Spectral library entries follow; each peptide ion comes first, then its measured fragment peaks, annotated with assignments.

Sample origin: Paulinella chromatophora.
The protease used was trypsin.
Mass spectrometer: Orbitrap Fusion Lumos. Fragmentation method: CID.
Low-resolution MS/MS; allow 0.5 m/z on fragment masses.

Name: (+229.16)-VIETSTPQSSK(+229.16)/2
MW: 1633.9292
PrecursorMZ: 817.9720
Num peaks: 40
329.19 32 b1
376.18 11 y1
442.22 13 b2
550.20 12 y3
571.39 41 b3
572.48 14 b3 isotope
672.36 34 b4
739.61 11
741.52 11 b5-H2O
759.34 22 b5
764.42 15
775.43 100 y5
775.92 11
776.51 19
782.76 10
787.05 11
796.11 24
796.66 11
798.36 10
799.85 13
800.39 10
808.91 44 parent-H2O++
809.57 9
832.25 8 a6
842.47 35 b6-H2O
860.42 47 b6
876.51 29 y6
928.26 8
963.50 20 y7
964.59 11 y7 isotope
1064.50 54 y8
1085.40 15 b8
1193.69 53 y9
1306.76 69 y10
1307.75 11 y10 isotope
1405.70 11
1458.63 10
1476.76 45
1477.72 23
1478.33 14
Assignment confidence: 0.99

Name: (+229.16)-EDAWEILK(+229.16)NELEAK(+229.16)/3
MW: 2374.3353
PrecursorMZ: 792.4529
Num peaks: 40
376.34 13 y1
447.32 16 y2
474.28 51 b2
576.48 15 y3
689.42 18 y4
701.86 14 y8++
722.43 38 b8++
739.39 15
757.08 21
758.19 22
758.89 30 y9++
769.36 12
771.00 34
774.28 13
779.29 25 b9++
779.89 12
818.26 14
831.12 11
844.11 47 b10++
860.26 15 b5
877.29 11
932.44 14 y6
934.82 18
935.74 14
944.65 11
951.56 38 y12++
952.19 12
956.67 22
965.43 33 b12++
973.43 18 b6
1000.75 31 b13++
1045.39 12
1073.66 17
1088.99 17
1100.04 16
1100.66 32
1102.05 24
1109.03 40
1109.75 100
1111.20 82
Assignment confidence: 0.99

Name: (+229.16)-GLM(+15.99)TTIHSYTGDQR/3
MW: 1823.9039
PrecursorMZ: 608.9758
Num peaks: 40
230.18 6
286.32 4
301.18 3
303.20 49 y2
304.17 5
376.25 5
468.31 5
482.45 8 y8++
486.23 3
500.28 9 b7++
511.43 3
543.74 8 b8++
544.42 3
555.06 3
560.09 5
567.61 3
575.91 4
576.90 32
581.78 5
587.86 56
589.11 5
594.09 4
597.06 7
597.81 3
599.73 4
600.28 4
603.20 10 parent-H2O+++
661.35 4
730.00 12
739.29 6 y6
740.33 3 y6 isotope
749.41 5 b5
753.04 10 b12-H2O++
762.06 100 b12++
763.52 3
826.41 20 y7
827.72 3
862.46 12 b6
916.55 4
963.50 8 y8
Assignment confidence: 0.99